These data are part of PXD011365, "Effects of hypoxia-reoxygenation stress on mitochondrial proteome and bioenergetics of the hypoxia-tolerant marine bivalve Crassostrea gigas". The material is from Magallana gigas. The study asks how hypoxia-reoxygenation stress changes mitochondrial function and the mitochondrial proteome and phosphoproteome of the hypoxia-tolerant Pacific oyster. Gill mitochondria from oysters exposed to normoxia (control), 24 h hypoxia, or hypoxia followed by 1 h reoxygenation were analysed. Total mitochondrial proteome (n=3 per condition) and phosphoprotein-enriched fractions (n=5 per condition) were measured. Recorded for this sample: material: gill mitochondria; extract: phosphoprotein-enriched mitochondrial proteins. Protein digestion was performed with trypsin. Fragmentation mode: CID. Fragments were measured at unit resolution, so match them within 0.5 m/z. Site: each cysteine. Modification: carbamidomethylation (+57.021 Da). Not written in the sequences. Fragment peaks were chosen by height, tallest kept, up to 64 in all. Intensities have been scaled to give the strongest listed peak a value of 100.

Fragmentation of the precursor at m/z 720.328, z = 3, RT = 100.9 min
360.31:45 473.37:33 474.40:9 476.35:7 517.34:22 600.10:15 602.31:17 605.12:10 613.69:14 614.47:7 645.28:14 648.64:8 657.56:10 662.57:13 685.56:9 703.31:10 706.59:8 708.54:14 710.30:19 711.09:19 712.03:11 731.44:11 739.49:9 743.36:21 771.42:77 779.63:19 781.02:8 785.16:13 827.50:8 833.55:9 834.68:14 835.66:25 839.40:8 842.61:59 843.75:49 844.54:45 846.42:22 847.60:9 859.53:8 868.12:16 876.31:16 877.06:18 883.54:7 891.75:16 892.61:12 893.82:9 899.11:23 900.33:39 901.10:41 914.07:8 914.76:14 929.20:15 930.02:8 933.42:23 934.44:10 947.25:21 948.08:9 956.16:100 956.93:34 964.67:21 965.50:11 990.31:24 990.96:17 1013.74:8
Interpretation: TFNIDMDKNFSDEEIGAGR, 0.99
Observed mass: 2157.962 Da
Matched peaks:
mz,ion
956.16,y17++
842.61,y15++
360.31,y4+
900.33,b15++
473.37,y5+
933.42,y9+
899.11,y16++
846.42,y8+
964.67,b17++
779.63,b13++
602.31,y6+
929.20,b16++
785.16,y14++
731.44,y7+
657.56,b11++
934.44,y9+ 13C
474.40,y5+ 13C
847.60,y8+ 13C
476.35,b4+